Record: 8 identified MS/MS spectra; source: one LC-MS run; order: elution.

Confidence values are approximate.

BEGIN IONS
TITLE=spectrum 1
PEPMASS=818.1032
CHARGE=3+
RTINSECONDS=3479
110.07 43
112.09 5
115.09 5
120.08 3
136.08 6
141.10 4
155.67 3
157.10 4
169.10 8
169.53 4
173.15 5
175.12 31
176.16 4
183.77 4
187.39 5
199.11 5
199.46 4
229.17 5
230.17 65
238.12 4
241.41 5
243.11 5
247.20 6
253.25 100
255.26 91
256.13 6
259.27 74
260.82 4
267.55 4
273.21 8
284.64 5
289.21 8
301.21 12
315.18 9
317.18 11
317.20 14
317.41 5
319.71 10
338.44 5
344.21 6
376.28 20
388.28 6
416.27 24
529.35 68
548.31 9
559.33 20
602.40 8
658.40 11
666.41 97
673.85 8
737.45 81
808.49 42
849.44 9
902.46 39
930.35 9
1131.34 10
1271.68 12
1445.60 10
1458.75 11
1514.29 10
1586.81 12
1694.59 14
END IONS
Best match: [TMT6plex]-SVLHAAWTSPTGLPAETSIER
Match confidence: confident, 99%
Precursor error: -3.4 ppm | Protein: Gamma carbonic anhydrase-like 2 (KIW84_070965, A0A9D4VIZ5) | Protein's organism: Pisum sativum | Residues the ladder does not order: S9-L13, P14-E20
Fragment ions: 110.07 H immonium | 112.09 R-NH3 immonium | 141.10 PA-CO internal | 169.10 PA internal | 175.12 y1 | 199.11 PT internal | 230.17 tag ion | 238.12 PTG-H2O internal | 256.13 PTG internal | 289.21 a1 | 317.20 b1 | 388.28 a2 | 416.27 b2 | 529.35 b3 | 548.31 b8(2+) | 666.41 b4 | 737.45 b5 | 808.49 b6 | 902.46 y8 | 1458.75 y14

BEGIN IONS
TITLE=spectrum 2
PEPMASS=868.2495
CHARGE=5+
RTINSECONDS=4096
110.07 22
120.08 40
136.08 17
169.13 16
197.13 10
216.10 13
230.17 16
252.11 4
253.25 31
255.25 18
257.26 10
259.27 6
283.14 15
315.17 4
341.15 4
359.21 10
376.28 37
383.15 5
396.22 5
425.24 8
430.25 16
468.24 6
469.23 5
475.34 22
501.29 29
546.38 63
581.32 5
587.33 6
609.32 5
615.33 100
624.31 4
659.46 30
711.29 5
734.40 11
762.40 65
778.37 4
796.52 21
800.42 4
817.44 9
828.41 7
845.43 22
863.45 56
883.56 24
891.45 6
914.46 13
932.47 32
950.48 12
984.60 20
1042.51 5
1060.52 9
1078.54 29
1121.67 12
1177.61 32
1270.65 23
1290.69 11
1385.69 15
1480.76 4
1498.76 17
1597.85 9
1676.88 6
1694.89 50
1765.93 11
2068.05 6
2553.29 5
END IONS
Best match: [+229.1629]-EAANFTSQVIIMNHPGQIGNGYAPVLDC[+45.9877]HTSHIAVK[+229.1629]
Match confidence: fairly confident, 90%
Fragment ions: 110.07 H immonium | 120.08 F immonium | 136.08 Y immonium | 169.13 PV-CO internal | 197.13 PV internal | 216.10 SQ internal | 230.17 tag ion | 252.11 NH internal | 283.14 PGQ internal | 315.17 SQV internal | 359.21 b1 | 376.28 y1 | 383.15 MNH internal | 396.22 PGQI internal | 425.24 PVLD internal | 430.25 b2 | 475.34 y2 | 501.29 b3 | 546.38 y3 | 587.33 a4 | 615.33 b4 | 659.46 y4 | 711.29 PVLDC[+45.9877]H internal | 734.40 a5 | 762.40 b5 | 796.52 y5 | 845.43 b6-H2O | 863.45 b6 | 883.56 y6 | 932.47 b7-H2O | 950.48 b7 | 984.60 y7 | 1060.52 b8-H2O | 1078.54 b8 | 1121.67 y8 | 1177.61 b9 | 1270.65 y9 | 1290.69 b10 | 1385.69 y10 | 1480.76 y11-H2O | 1498.76 y11 | 1597.85 y12 | 1676.88 y13-H2O | 1694.89 y13 | 1765.93 y14 | 2068.05 b17

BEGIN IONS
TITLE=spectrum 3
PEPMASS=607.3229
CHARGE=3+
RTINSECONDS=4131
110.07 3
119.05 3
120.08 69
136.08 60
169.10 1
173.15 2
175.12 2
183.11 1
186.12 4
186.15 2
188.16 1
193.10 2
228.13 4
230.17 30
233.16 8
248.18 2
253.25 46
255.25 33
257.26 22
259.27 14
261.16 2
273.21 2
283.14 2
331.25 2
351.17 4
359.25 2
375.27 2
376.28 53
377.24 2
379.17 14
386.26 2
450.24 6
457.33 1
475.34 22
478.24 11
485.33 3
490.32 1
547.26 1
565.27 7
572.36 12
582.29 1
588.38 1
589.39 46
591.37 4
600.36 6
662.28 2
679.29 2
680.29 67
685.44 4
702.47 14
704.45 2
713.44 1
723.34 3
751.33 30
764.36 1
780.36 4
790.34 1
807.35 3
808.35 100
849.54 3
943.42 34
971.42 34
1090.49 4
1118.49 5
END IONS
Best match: [+229.1629]-C[+45.9877]VSDAGYFINVK[+229.1629]
Match confidence: fairly confident, 90%
Protein: Pectin acetylesterase (KIW84_043262, A0A9D4XHF5) | Protein's organism: Pisum sativum
Fragment ions: 120.08 F immonium | 136.08 Y immonium | 228.13 IN internal | 230.17 tag ion | 233.16 FI-CO internal | 261.16 FI internal | 351.17 a1 | 359.25 y1-NH3 | 376.28 y1 | 379.17 b1 | 450.24 a2 | 457.33 y2-H2O | 475.34 y2 | 478.24 b2 | 547.26 b3-H2O | 565.27 b3 | 572.36 y3-NH3 | 589.39 y3 | 662.28 b4-H2O | 680.29 b4 | 685.44 y4-NH3 | 702.47 y4 | 723.34 a5 | 751.33 b5 | 780.36 a6 | 790.34 b6-H2O | 808.35 b6 | 849.54 y5 | 943.42 a7 | 971.42 b7 | 1090.49 a8 | 1118.49 b8

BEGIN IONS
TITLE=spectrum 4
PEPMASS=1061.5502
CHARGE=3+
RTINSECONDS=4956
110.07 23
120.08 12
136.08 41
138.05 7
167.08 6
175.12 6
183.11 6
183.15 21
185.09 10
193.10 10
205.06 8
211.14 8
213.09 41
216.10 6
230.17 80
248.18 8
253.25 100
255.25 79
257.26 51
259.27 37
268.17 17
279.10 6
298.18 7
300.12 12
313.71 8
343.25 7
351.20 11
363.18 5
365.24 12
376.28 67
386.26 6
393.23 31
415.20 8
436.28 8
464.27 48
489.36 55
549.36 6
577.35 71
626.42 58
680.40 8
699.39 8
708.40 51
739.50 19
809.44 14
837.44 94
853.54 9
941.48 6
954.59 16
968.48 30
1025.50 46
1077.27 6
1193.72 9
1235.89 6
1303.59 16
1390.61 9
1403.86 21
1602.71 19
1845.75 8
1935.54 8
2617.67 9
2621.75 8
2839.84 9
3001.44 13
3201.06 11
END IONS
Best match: [TMT6plex]-YALMEMGYDSPDLPIGM[Oxidation]VTNLHLK[TMT6plex]
Match confidence: confident, 99%
Precursor error: +0.6 ppm | Protein: Poly [ADP-ribose] polymerase (KIW84_074439, A0A9D4VTX5) | Protein's organism: Pisum sativum | Residues the ladder does not order: Y8-D9, P11-D12, L13-V18
Fragment ions: 110.07 H immonium | 136.08 Y immonium | 167.08 SP-H2O internal | 183.15 LP-CO internal | 185.09 SP internal | 205.06 GM[Oxidation] internal | 211.14 LP internal | 213.09 PD internal | 216.10 TN internal | 230.17 tag ion | 268.17 PIG internal | 279.10 YD internal | 300.12 DSP internal | 313.71 y3(2+) | 365.24 a1 | 376.28 y1 | 393.23 b1 | 415.20 PIGM[Oxidation] internal | 436.28 a2 | 464.27 b2 | 489.36 y2 | 549.36 a3 | 577.35 b3 | 626.42 y3 | 680.40 a4 | 708.40 b4 | 739.50 y4 | 809.44 a5 | 837.44 b5 | 853.54 y5 | 954.59 y6 | 968.48 b6 | 1025.50 b7 | 1193.72 y9-CH4SO | 1303.59 b9 | 1390.61 b10 | 1403.86 y11-CH4SO | 1602.71 b12

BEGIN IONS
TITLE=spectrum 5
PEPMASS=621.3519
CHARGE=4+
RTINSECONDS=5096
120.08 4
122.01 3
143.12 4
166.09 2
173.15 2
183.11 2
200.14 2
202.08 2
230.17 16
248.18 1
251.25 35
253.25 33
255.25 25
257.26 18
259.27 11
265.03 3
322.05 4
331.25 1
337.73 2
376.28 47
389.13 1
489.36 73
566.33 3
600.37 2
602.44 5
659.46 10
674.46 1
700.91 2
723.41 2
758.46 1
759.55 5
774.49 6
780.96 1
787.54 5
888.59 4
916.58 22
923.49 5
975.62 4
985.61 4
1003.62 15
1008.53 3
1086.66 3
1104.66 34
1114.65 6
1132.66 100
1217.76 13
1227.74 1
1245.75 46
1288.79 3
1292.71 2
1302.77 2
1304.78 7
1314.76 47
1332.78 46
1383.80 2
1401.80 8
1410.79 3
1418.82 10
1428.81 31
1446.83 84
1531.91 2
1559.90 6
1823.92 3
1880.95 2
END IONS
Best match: [+229.1629]-SK[+229.1629]IESELSNIC[+45.9877]DGILK[+229.1629]
Match confidence: fairly confident, 90%
Fragment ions: 202.08 SN internal | 230.17 tag ion | 265.03 C[+45.9877]D internal | 322.05 C[+45.9877]DG internal | 337.73 b2(2+) | 376.28 y1 | 489.36 y2 | 602.44 y3 | 659.46 y4 | 674.46 b2 | 759.55 a3 | 774.49 y5 | 787.54 b3 | 888.59 a4 | 916.58 b4 | 923.49 y6 | 975.62 a5 | 985.61 b5-H2O | 1003.62 b5 | 1104.66 a6 | 1114.65 b6-H2O | 1132.66 b6 | 1227.74 b7-H2O | 1245.75 b7 | 1304.78 a8 | 1314.76 b8-H2O | 1332.78 b8 | 1418.82 a9 | 1428.81 b9-H2O | 1446.83 b9 | 1531.91 a10 | 1559.90 b10 | 1823.92 b12 | 1880.95 b13

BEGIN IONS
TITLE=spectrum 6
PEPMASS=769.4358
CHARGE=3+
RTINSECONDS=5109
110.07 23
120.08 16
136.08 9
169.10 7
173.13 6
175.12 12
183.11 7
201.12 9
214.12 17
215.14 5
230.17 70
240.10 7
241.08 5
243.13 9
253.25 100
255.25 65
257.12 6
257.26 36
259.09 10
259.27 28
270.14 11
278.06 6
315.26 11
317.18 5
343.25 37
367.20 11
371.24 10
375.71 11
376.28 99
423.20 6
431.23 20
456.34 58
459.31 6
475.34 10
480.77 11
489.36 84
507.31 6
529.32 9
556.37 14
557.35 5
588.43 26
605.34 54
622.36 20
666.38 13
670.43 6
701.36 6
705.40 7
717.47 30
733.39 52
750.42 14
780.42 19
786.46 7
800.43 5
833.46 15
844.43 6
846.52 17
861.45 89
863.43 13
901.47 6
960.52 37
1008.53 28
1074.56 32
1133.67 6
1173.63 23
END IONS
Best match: [+229.1629]-IIC[+45.9877]QQVNVSSLEEVIK[+229.1629]
Match confidence: fairly confident, 90%
Protein: Eukaryotic translation initiation factor 3 subunit A (KIW84_031807, A0A9D4XU20) | Protein's organism: Pisum sativum
Fragment ions: 173.13 SL-CO internal | 183.11 SL-H2O internal | 201.12 SL internal | 214.12 VN internal | 215.14 LE-CO internal | 230.17 tag ion | 241.08 EE-H2O internal | 243.13 LE internal | 257.12 QQ internal | 259.09 EE internal | 278.06 C[+45.9877]Q internal | 315.26 a1 | 343.25 b1 | 376.28 y1 | 456.34 b2 | 489.36 y2 | 588.43 y3 | 605.34 b3 | 705.40 a4 | 717.47 y4 | 733.39 b4 | 833.46 a5 | 844.43 b5-NH3 | 846.52 y5 | 861.45 b5 | 960.52 b6 | 1074.56 b7 | 1133.67 y8 | 1173.63 b8

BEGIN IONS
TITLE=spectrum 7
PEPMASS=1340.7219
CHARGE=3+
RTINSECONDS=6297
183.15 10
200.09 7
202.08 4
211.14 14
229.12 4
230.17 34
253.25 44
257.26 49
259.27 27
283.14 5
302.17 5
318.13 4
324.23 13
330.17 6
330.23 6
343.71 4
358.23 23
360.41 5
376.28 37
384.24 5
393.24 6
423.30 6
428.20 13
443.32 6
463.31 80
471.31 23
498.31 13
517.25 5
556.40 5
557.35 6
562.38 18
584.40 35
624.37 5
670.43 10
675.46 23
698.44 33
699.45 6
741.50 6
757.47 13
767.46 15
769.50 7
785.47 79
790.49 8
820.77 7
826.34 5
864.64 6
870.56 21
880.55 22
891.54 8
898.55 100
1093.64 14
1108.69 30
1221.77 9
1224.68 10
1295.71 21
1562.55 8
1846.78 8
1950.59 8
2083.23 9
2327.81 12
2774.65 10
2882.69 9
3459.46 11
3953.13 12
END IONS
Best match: [TMT6plex]-GALLNSLPLLVNSLTSSDEGADSAAVAMTTTDLVSK[TMT6plex]
Match confidence: fairly confident, 90%
Precursor error: +1.2 ppm | Protein: glutamate N-acetyltransferase (KIW84_061833, A0A9D4W3I3) | Protein's organism: Pisum sativum | Residues the ladder does not order: G1-A2, P8-L9, V11-V26
Fragment ions: 202.08 NS internal | 211.14 LP internal | 229.12 DL internal | 230.17 tag ion | 302.17 SLT internal | 318.13 TTD internal | 324.23 LPL internal | 330.17 TDL internal | 330.23 a2 | 358.23 b2 | 376.28 y1 | 423.30 PLLV internal | 443.32 a3 | 463.31 y2 | 471.31 b3 | 556.40 a4 | 562.38 y3 | 584.40 b4 | 624.37 PLLVNS internal | 675.46 y4 | 698.44 b5 | 757.47 a6 | 767.46 b6-H2O | 785.47 b6 | 790.49 y5 | 870.56 a7 | 880.55 b7-H2O | 891.54 y6 | 898.55 b7 | 1093.64 y8 | 1108.69 b9 | 1221.77 b10 | 1224.68 y9 | 1295.71 y10

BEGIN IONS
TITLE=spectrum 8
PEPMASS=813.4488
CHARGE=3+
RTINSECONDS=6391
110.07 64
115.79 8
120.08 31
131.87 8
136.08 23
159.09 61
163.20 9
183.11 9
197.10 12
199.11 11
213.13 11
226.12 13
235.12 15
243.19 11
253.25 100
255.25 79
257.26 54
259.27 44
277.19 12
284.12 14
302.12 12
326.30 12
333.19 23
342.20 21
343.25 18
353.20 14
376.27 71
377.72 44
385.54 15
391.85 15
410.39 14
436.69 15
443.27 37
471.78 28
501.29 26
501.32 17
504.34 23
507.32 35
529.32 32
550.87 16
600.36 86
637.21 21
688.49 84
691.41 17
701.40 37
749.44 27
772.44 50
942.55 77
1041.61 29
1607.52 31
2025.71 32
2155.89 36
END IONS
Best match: [+229.1629]-EAAVTALGVISEGC[+45.9877]LELMK[+229.1629]
Match confidence: fairly confident, 90%
Fragment ions: 376.27 y1 | 501.29 b3 | 507.32 y2 | 600.36 b4 | 701.40 b5 | 749.44 y4 | 772.44 b6 | 942.55 b8 | 1041.61 b9

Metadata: The sample was sourced from Lathyrus oleraceus subsp. oleraceus. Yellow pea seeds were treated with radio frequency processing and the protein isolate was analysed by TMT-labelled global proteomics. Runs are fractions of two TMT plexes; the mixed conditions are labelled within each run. Experimental condition: material: seed protein isolate. Protease used: trypsin. Data acquired on Q Exactive.